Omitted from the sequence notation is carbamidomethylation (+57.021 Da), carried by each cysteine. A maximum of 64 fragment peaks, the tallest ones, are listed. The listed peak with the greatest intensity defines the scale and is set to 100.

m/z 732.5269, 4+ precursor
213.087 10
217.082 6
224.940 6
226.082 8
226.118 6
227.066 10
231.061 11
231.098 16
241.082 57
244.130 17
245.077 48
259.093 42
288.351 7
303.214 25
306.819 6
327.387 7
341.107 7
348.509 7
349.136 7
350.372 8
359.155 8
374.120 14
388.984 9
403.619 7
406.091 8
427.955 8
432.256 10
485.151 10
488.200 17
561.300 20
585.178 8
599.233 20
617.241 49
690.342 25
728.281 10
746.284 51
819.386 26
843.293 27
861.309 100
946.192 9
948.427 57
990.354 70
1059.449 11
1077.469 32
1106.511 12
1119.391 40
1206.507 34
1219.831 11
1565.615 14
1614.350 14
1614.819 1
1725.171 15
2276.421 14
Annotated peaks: 303.214 is y2+ +RK; 432.256 is y3+ +E; 561.300 is y4+ +E; 690.342 is y5+ +E; 819.386 is y6+ +E; 948.427 is y7+ +E; 1077.469 is y8+ +E; 1206.507 is y9+ +E; 1565.615 is y12+ +DDE; 244.130 is b2+ +KD; 359.155 is b3+ +D; 488.200 is b4+ +E; 617.241 is b5+ +E; 746.284 is b6+ +E; 861.309 is b7+ +D; 990.354 is b8+ +E; 1119.391 is b9+ +E; 1059.449 is y8-H2O+; 226.118 is b2-H2O+; 599.233 is b5-H2O+; 843.293 is b7-H2O+; 217.082 is int. DE-CO; 227.066 is int. DE-H2O; 231.061 is int. DD; 231.098 is int. EE-CO; 241.082 is int. EE-H2O; 245.077 is int. DE; 259.093 is int. EE; 374.120 is int. DEE
Candidate peptides:
1) KDDEEEDEEENDDEEEEEEEERK 99%
Mods: none | Formula: C112H167N29O63 | Theoretical neutral mass: 2926.0755 Da | Mass error: +1.0 ppm | Share of listed intensity explained: 81% | Cleavages seen: 17 of 22 | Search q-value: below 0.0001 | Protein match: C2H2-type domain-containing protein (A0A5K4F0M7) | Residues: 534-556 | Order not shown by the fragments: K1-D2, E10-N11, D12-E14, R22-K23

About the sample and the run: Sample from Schistosoma mansoni. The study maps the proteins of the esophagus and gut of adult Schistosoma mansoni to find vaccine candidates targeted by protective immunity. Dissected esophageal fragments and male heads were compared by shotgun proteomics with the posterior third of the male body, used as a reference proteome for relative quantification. Sample conditions: material: esophageal fragment; time: adult, 45 days after mouse infection. The peptides result from digestion with trypsin.